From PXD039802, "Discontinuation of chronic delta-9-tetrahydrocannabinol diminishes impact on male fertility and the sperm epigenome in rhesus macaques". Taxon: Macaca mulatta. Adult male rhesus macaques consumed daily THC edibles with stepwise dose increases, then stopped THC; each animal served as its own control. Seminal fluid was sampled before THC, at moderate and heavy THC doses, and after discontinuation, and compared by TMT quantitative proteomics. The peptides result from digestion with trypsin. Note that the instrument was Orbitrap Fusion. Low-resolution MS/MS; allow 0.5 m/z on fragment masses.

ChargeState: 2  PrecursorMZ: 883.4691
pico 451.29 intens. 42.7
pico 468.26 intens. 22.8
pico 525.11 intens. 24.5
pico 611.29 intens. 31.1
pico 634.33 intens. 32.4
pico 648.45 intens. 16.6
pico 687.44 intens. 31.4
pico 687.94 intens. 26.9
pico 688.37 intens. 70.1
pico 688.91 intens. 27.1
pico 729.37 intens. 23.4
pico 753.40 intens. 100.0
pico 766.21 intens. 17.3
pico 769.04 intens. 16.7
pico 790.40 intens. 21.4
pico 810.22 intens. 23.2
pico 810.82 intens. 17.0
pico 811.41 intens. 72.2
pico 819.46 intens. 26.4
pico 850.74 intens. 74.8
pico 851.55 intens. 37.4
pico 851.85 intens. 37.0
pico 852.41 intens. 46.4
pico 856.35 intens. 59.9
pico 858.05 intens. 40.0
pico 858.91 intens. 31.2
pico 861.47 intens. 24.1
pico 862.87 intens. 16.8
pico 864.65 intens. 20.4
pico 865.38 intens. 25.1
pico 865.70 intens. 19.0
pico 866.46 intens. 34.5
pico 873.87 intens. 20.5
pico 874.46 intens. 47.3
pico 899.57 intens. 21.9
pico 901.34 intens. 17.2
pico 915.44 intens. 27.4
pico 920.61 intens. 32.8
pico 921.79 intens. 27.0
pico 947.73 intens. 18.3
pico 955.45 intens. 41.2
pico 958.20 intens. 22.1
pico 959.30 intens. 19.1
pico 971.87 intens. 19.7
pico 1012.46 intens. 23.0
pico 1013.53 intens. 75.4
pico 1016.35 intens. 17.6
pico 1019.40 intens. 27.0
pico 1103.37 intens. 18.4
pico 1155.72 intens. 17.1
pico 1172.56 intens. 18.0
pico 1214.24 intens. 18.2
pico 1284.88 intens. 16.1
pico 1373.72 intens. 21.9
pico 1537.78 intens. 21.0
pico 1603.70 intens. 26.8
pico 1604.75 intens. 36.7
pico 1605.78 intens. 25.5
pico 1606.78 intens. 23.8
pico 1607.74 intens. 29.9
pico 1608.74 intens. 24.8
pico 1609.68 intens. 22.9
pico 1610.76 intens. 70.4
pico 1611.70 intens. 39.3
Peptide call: (+304.21)-YGLDSDLSC(+57.02)K(+304.21)
Confidence: very high, 99%
Theoretical neutral mass: 1764.9213 Da | Bond coverage: 5 of 9 | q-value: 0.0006 | Observed mass: 1764.924 Da
Ions assigned:
- 451.29: y1+
- 468.26: b1+
- 611.29: y2+
- 753.40: b4+
- 811.41: y4+
- 874.46: prec-H2O++
- 955.45: b6+
- 1013.53: y6+